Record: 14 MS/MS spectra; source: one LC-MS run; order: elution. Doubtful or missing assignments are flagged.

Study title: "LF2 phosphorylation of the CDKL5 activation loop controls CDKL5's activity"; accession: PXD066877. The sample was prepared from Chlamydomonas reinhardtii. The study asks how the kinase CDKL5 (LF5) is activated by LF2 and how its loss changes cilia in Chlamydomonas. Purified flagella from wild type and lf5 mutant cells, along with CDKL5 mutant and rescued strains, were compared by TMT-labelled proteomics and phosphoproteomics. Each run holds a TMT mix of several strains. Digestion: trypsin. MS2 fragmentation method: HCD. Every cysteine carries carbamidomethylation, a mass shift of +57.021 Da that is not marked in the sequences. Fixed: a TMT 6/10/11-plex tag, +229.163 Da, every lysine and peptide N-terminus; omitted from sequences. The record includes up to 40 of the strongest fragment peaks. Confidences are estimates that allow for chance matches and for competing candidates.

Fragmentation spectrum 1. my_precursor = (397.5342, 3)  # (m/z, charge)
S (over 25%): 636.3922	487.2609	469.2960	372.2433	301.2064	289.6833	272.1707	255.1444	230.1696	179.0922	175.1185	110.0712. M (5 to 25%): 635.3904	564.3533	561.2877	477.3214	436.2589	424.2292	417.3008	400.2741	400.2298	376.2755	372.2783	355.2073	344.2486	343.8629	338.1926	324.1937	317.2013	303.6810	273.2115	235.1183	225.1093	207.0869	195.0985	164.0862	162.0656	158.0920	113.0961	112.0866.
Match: AVS(ph)HSQPR (99%)
Labelled peaks:
175.1185,y1
272.1707,y2
400.2298,y3
487.2609,y4
301.2064,b1
400.2741,b2
158.0920,y1-NH3
255.1444,y2-NH3
469.2960,b3-H3PO4
303.6810,b4-H3PO4 2+
273.2115,a1
372.2783,a2
110.0712,imm. H
112.0866,imm. R-NH3
230.1696,cleaved tag

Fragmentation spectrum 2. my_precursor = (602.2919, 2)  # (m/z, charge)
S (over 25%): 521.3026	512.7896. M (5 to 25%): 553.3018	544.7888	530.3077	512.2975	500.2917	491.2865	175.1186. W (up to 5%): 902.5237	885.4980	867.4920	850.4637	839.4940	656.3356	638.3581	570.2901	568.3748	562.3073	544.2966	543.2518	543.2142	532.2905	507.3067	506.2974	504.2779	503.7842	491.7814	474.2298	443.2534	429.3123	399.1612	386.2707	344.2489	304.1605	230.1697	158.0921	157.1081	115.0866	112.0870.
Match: RLS(ph)M(ox)SER (65%); else RLSM(ox)S(ph)ER (35%)
Labelled peaks for the leading candidate:
175.1186,y1
304.1605,y2
386.2707,b1
157.1081,y1-H2O
158.0921,y1-NH3
474.2298,y4-CH4SO
568.3748,b3-H3PO4
638.3581,a3
553.3018,precursor-H3PO4 2+
570.2901,precursor-CH4SO 2+
112.0870,imm. R-NH3
230.1697,cleaved tag

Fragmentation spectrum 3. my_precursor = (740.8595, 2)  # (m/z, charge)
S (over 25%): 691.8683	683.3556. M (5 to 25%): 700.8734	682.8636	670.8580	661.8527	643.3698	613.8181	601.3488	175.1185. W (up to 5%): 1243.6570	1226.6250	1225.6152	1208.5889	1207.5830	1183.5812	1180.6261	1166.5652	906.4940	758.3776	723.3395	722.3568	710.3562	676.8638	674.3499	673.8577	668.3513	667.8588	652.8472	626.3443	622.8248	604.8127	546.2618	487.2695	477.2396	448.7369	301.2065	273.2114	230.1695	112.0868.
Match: AGERPPS(ph)ASGSR (95%)
Labelled peaks:
175.1185,y1
477.2396,y5
301.2065,b1
487.2695,b3
643.3698,b4
546.2618,y6-H3PO4
448.7369,y9-H3PO4 2+
626.3443,b4-NH3
906.4940,b7-H3PO4
604.8127,b11-H3PO4 2+
273.2114,a1
691.8683,precursor-H3PO4 2+
112.0868,imm. R-NH3
230.1695,cleaved tag

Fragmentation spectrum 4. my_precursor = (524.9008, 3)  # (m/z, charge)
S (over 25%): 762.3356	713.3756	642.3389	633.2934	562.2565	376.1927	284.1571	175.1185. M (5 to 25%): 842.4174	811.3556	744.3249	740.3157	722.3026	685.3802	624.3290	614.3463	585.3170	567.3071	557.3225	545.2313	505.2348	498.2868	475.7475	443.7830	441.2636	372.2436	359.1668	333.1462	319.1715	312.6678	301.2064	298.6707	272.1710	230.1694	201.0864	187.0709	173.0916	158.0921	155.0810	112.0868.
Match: AAS(ph)GSGAEAGEGGSR (95%)
Labelled peaks:
175.1185,y1
319.1715,y3
376.1927,y4
505.2348,y5
562.2565,y6
633.2934,y7
762.3356,y8
301.2064,b1
372.2436,b2
740.3157,b6
811.3556,b7
158.0921,y1-NH3
359.1668,y4-NH3
545.2313,y6-NH3
744.3249,y8-H2O
441.2636,b3-H3PO4
498.2868,b4-H3PO4
585.3170,b5-H3PO4
642.3389,b6-H3PO4
722.3026,b6-H2O
713.3756,b7-H3PO4
842.4174,b8-H3PO4
173.0916,int AE-CO
187.0709,int GE
201.0864,int AE
112.0868,imm. R-NH3
230.1694,cleaved tag

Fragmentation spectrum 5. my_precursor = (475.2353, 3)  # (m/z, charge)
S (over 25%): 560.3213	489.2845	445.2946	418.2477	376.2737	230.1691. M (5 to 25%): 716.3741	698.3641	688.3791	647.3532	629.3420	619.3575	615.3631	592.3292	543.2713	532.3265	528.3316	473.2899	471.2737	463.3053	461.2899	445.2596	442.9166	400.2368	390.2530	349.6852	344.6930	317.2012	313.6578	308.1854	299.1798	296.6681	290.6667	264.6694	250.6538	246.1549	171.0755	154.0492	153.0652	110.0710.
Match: STAASSM(ox)S(ph)K (98%)
Labelled peaks:
376.2737,y1
543.2713,y2
317.2012,b1
418.2477,b2
489.2845,b3
560.3213,b4
647.3532,b5
445.2946,y2-H3PO4
592.3292,y3-H3PO4
296.6681,y3-H3PO4 2+
400.2368,b2-H2O
471.2737,b3-H2O
629.3420,b5-H2O
716.3741,b6-H2O
390.2530,a2
461.2899,a3
532.3265,a4
619.3575,a5
230.1691,cleaved tag

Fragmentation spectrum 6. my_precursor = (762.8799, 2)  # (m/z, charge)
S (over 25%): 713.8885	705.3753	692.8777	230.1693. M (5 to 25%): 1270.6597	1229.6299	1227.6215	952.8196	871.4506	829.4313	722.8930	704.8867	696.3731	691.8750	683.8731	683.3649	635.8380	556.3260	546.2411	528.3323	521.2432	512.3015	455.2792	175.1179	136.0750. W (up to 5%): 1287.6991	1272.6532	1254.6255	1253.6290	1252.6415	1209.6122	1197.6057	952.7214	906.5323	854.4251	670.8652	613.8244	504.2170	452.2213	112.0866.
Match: PQTPPRS(ph)GGYR (99%)
Labelled peaks:
175.1179,y1
452.2213,y4
455.2792,b2
556.3260,b3
906.5323,b6
521.2432,y5-H3PO4
871.4506,y8-H3PO4
528.3323,a3
713.8885,precursor-H3PO4 2+
112.0866,imm. R-NH3
136.0750,imm. Y
230.1693,cleaved tag

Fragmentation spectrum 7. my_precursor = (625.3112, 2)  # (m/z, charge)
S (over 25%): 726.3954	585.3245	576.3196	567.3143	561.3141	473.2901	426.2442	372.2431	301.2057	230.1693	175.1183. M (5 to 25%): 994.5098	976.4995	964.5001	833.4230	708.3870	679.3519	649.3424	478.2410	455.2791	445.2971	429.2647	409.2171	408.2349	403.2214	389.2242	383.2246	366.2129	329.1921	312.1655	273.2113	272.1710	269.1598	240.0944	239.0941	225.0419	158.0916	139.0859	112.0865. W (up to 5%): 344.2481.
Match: AATPSS(ph)PPGR (90%); else AATPS(ph)SPPGR (5%)
Labelled peaks for the leading candidate:
175.1183,y1
329.1921,y3
426.2442,y4
301.2057,b1
372.2431,b2
473.2901,b3
158.0916,y1-NH3
312.1655,y3-NH3
408.2349,y4-H2O
409.2171,y4-NH3
679.3519,y7-H3PO4
455.2791,b3-H2O
726.3954,b6-H3PO4
273.2113,a1
344.2481,a2
445.2971,a3
576.3196,precursor-H3PO4 2+
112.0865,imm. R-NH3
230.1693,cleaved tag

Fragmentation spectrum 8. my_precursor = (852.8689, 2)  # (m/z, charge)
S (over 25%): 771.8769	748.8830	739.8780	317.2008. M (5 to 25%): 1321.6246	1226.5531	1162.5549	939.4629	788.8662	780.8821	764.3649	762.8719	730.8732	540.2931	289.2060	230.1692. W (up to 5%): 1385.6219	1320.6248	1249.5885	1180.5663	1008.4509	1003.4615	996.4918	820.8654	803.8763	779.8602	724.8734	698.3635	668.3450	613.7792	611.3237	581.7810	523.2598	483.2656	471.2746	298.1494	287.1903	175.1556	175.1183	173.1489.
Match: SPGS(ph)SASM(ox)AGPAGM(ox)R (60%); else SPGSS(ph)ASM(ox)AGPAGM(ox)R (20%); else SPGSSAS(ph)M(ox)AGPAGM(ox)R (10%)
Labelled peaks for the leading candidate:
175.1183,y1
317.2008,b1
471.2746,b3
483.2656,y5-CH4SO
611.3237,y7-CH4SO
540.2931,b4-H3PO4
698.3635,b6-H3PO4
1003.4615,b9-H3PO4
289.2060,a1
803.8763,precursor-H3PO4 2+
820.8654,precursor-CH4SO 2+
230.1692,cleaved tag

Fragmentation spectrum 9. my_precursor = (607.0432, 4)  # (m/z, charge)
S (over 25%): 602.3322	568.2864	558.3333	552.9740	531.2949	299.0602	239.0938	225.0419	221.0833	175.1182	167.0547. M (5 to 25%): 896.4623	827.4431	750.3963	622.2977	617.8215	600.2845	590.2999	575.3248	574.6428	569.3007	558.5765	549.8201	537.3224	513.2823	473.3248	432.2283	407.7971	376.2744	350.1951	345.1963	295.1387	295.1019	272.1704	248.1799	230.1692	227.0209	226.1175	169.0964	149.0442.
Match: DSVAPAGSAVGGGGAGAM(ox)RPTS(ph)AR (50%); else DSVAPAGSAVGGGGAGAM(ox)RPT(ph)SAR (35%)
Labelled peaks for the leading candidate:
175.1182,y1
345.1963,b1
432.2283,b2
531.2949,b3
602.3322,b4
827.4431,b7
622.2977,y14-H3PO4 2+
513.2823,b3-H2O
896.4623,b8-H2O
226.1175,int PAG
230.1692,cleaved tag

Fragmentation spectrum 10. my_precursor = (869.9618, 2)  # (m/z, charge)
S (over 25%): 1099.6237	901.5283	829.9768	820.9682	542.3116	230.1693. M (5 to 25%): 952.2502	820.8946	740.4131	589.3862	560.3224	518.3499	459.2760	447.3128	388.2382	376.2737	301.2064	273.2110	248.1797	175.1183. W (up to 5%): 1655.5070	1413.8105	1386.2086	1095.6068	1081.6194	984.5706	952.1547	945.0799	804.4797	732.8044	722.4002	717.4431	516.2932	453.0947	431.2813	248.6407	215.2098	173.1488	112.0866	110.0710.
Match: ASAT(ph)PTPSGAAAAK (55%); else ASATPT(ph)PSGAAAAK (45%)
Labelled peaks for the leading candidate:
376.2737,y1
447.3128,y2
518.3499,y3
589.3862,y4
717.4431,y6
804.4797,y7
901.5283,y8
1099.6237,y10
301.2064,b1
388.2382,b2
459.2760,b3
984.5706,y9-H2O
1081.6194,y10-H2O
542.3116,b4-H3PO4
740.4131,b6-H3PO4
273.2110,a1
431.2813,a3
820.9682,precursor-H3PO4 2+
230.1693,cleaved tag

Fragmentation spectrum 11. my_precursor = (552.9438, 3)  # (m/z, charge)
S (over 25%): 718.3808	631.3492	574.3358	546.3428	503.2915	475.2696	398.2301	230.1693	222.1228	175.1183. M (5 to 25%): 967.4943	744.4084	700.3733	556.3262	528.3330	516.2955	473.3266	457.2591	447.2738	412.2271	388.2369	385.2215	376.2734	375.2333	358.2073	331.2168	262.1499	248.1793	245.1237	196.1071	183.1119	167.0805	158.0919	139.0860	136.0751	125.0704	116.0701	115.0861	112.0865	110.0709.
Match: TGSVTS(ph)PSGAGALSR (55%); else TGSVT(ph)SPSGAGALSR (35%); else TGS(ph)VTSPSGAGALSR (5%)
Labelled peaks for the leading candidate:
175.1183,y1
262.1499,y2
375.2333,y3
503.2915,y5
631.3492,y7
718.3808,y8
331.2168,b1
388.2369,b2
475.2696,b3
574.3358,b4
158.0919,y1-NH3
245.1237,y2-NH3
358.2073,y3-NH3
700.3733,y8-H2O
457.2591,b3-H2O
556.3262,b4-H2O
744.4084,b6-H3PO4
447.2738,a3
546.3428,a4
112.0865,imm. R-NH3
230.1693,cleaved tag

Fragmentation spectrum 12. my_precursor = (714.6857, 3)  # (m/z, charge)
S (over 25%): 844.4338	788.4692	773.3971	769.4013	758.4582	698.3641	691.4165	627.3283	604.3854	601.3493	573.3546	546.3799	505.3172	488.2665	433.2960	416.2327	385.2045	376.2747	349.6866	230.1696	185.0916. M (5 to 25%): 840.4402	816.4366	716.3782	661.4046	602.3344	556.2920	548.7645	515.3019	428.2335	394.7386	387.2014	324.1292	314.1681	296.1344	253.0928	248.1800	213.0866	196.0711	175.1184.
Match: ADVSGGGASS(ph)GGAAPSVEK (65%); else ADVSGGGAS(ph)SGGAAPSVEK (30%)
Labelled peaks for the leading candidate:
376.2747,y1
505.3172,y2
604.3854,y3
691.4165,y4
788.4692,y5
394.7386,y5 2+
416.2327,b2
515.3019,b3
602.3344,b4
716.3782,b6
773.3971,b7
844.4338,b8
698.3641,b6-H2O
816.4366,a8
185.0916,int PS
230.1696,cleaved tag

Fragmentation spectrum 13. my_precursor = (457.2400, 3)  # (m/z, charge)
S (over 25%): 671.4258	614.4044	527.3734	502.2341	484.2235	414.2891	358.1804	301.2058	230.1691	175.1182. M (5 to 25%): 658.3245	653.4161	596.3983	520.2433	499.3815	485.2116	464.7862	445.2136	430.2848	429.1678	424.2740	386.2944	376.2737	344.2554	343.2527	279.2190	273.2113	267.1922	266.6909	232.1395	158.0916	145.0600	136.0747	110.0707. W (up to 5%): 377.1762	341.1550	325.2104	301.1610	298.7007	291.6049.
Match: ALLSGVGSGS(ph)GR (95%)
Labelled peaks:
175.1182,y1
232.1395,y2
301.2058,b1
414.2891,b2
527.3734,b3
614.4044,b4
671.4258,b5
158.0916,y1-NH3
301.1610,y3-H3PO4
358.1804,y4-H3PO4
445.2136,y5-H3PO4
502.2341,y6-H3PO4
291.6049,y6-H2O 2+
658.3245,y8-H3PO4
596.3983,b4-H2O
653.4161,b5-H2O
273.2113,a1
386.2944,a2
499.3815,a3
145.0600,int SG
230.1691,cleaved tag

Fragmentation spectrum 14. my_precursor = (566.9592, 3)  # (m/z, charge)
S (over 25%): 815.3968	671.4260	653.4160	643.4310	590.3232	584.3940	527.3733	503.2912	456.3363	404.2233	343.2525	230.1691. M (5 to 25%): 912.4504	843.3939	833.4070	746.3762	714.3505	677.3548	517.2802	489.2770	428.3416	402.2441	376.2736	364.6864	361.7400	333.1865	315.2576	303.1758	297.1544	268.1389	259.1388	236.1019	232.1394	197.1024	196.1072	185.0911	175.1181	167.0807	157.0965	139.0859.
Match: LLAGSPSS(ph)SSVAGRT (75%); else LLAGSPS(ph)SSSVAGRT (20%)
Labelled peaks for the leading candidate:
333.1865,y3
404.2233,y4
503.2912,y5
590.3232,y6
677.3548,y7
343.2525,b1
456.3363,b2
527.3733,b3
584.3940,b4
671.4260,b5
259.1388,y2-NH3
746.3762,y8-H3PO4
833.4070,y9-H3PO4
653.4160,b5-H2O
315.2576,a1
428.3416,a2
643.4310,a5
157.0965,int SP-CO
167.0807,int SP-H2O
185.0911,int SP
230.1691,cleaved tag